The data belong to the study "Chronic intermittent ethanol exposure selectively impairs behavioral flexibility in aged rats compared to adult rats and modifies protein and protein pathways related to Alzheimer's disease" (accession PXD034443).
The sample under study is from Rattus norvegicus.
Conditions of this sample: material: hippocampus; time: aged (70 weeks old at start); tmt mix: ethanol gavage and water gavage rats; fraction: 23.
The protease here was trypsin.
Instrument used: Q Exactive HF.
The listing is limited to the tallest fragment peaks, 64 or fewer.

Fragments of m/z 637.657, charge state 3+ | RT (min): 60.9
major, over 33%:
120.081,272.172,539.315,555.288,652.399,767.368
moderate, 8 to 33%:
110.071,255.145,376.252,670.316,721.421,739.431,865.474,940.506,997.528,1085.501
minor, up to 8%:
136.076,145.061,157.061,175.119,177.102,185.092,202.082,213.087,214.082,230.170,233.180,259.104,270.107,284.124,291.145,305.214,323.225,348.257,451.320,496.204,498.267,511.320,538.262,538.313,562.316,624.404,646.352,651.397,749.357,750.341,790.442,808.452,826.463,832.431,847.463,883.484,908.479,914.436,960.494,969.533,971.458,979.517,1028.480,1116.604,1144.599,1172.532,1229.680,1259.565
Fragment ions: y1 = 175.119, y2 = 272.172, y4 = 498.267, y5 = 555.288, y6 = 670.316, y7 = 767.368, y8 = 914.436, y9 = 971.458, y10 = 1028.480, y11 = 1085.501, y12 = 1172.532, y13 = 1259.565, b1 = 376.252, b2 = 539.315, b3 = 652.399, b4 = 739.431, b5 = 826.463, b6 = 883.484, b7 = 940.506, b8 = 997.528, b9 = 1144.599, y2-NH3 = 255.145, y5-NH3 = 538.262, y7-H2O = 749.357, y7-NH3 = 750.341, b4-H2O = 721.421, b5-H2O = 808.452, b6-H2O = 865.474, b8-H2O = 979.517, a1 = 348.257, a2 = 511.320, a3 = 624.404, a8 = 969.533, a9 = 1116.604, int(SG) = 145.061, int(PD-CO) = 185.092, int(SGG) = 202.082, int(PD) = 213.087, int(SGGG) = 259.104, int(PDG) = 270.107, int(GPE) = 284.124, int(PDGPE) = 496.204, immonium F = 120.081, immonium Y = 136.076, intact tag = 305.214
Peptide call: [TMTpro]-AYLSSGGGFPDGPEPR [0.99]
Modified residues: a TMTpro tag on the N-terminus
Calculated mass: 1909.9495 Da
Matched intensity: 89%
Backbone bonds with an ion: 14 of 15
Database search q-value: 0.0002
Measured neutral mass: 1909.949 Da